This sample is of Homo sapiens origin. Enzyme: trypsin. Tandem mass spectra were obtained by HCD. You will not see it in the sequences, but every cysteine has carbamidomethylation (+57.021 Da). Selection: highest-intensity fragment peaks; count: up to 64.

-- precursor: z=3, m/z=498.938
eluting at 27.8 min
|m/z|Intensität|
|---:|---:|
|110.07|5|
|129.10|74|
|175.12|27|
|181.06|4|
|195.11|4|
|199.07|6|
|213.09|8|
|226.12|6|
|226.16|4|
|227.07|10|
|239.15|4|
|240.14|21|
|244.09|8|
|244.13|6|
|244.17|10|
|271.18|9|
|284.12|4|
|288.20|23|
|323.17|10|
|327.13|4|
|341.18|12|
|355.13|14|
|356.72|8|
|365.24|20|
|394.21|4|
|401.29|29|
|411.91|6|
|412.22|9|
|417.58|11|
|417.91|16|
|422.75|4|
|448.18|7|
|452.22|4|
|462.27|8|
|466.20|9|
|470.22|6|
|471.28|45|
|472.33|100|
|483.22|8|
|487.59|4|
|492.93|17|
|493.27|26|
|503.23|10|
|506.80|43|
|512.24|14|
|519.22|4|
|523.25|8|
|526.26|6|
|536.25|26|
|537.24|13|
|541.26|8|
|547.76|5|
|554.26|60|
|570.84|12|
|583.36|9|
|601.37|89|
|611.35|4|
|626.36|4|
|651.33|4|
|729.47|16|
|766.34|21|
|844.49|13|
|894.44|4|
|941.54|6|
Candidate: (-17.03)-QDQKAPDKEAILR
Conf.: 99%
Mods: cyclisation to pyroglutamate on the N-terminus; Share of listed intensity explained: 79%; Cleavages seen: 11 of 12; From protein: Ubiquitin-associated domain-containing protein 1 (UBAC1, Q9BSL1); Protein's organism: Homo sapiens; Observed mass: 1493.792 Da
Fragment ions: y1 (175.12), a2 (199.07), int(PD) (213.09), b2 (227.07), int(DQ) (244.09), int(DK) (244.13), y2-NH3 (271.18), int(APD) (284.12), y2 (288.20), a3 (327.13), int(PDK) (341.18), b3 (355.13), y6-NH3^2+ (356.72), y6^2+ (365.24), y3 (401.29), int(KAPD) (412.22), y7^2+ (422.75), y8-H2O^2+ (462.27), b4-NH3 (466.20), int(PDKE) (470.22), y8^2+ (471.28), y4 (472.33), b4 (483.22), parent-H2O^3+ (492.93), parent-NH3^3+ (493.27), b9-H2O^2+ (503.23), y9^2+ (506.80), b9^2+ (512.24), a5 (526.26), b5-H2O (536.25), b5-NH3 (537.24), int(PDKEA) (541.26), b10^2+ (547.76), b5 (554.26), y10^2+ (570.84), y5-H2O (583.36), y5 (601.37), y11-NH3^2+ (626.36), y6 (729.47), b7 (766.34), y7 (844.49), b8 (894.44), y8 (941.54)